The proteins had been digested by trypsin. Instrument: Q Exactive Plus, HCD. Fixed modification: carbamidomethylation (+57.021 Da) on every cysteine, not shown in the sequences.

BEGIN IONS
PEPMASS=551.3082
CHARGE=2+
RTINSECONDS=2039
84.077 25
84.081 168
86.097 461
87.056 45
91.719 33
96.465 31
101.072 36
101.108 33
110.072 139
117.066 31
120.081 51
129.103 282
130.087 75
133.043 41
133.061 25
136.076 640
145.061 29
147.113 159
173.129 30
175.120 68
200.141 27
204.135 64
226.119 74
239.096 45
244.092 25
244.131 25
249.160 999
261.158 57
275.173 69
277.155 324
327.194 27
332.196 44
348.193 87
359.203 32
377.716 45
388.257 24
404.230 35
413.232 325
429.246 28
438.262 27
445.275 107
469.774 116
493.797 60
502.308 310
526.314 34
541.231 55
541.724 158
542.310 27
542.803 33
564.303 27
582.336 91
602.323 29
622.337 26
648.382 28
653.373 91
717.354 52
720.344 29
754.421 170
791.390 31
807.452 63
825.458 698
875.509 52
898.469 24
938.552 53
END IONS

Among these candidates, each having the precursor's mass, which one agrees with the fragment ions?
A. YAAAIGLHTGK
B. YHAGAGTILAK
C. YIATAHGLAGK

Option: C; peptide: YIATAHGLAGK. b and y ions matched in the spectrum: 5 for A, 3 for B and 17 for C.

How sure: almost certain
Labelled peaks: 249.160 is a2 | 825.458 is y9 | 136.076 is imm. Y | 86.097 is imm. L/I | 413.232 is y9(2+) | 277.155 is b2 | 129.103 is y1-H2O | 754.421 is y8 | 84.081 is imm. K-NH3 | 147.113 is y1 | 110.072 is imm. H | 469.774 is y10(2+) | 445.275 is y5 | 653.373 is y7 | 582.336 is y6 | 348.193 is b3 | 130.087 is y1-NH3 | 226.119 is internal-ATA-H2O | 275.173 is y3 | 204.135 is y2 | 807.452 is y9-H2O | 938.552 is y10 | 377.716 is y8(2+) | 404.230 is y9-H2O(2+) | 542.803 is p-NH3(2+) | 101.108 is imm. K | 327.194 is y7(2+) | 542.310 is p-H2O(2+) | 244.131 is internal-ATA | 898.469 is b9 | 388.257 is y4